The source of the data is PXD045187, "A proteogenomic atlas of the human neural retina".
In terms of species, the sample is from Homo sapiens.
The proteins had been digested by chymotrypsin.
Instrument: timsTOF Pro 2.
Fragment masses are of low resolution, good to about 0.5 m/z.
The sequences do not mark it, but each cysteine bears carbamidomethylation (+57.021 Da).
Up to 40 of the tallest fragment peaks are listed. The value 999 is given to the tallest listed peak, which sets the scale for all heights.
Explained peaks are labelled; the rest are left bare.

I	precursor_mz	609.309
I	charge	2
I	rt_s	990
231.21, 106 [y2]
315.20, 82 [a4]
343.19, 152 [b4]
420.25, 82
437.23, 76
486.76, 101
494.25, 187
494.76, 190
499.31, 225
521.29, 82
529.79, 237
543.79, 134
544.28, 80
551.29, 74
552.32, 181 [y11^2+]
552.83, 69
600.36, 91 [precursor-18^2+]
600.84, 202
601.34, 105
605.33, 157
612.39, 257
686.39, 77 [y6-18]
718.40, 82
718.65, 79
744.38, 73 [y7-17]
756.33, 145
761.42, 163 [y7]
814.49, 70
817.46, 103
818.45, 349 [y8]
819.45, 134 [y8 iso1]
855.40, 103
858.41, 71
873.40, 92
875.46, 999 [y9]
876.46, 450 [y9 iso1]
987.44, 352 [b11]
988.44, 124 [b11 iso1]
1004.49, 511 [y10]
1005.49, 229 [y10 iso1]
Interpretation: GGVEGGGTRSEVL (high)
Chemical formula: C49H84N16O20; Calculated mass: 1216.6048 Da; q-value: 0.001; Source protein: N-acetyl-D-glucosamine kinase (NAGK, Q9UJ70); Residues: 6-18; Neutral mass: 1216.603 Da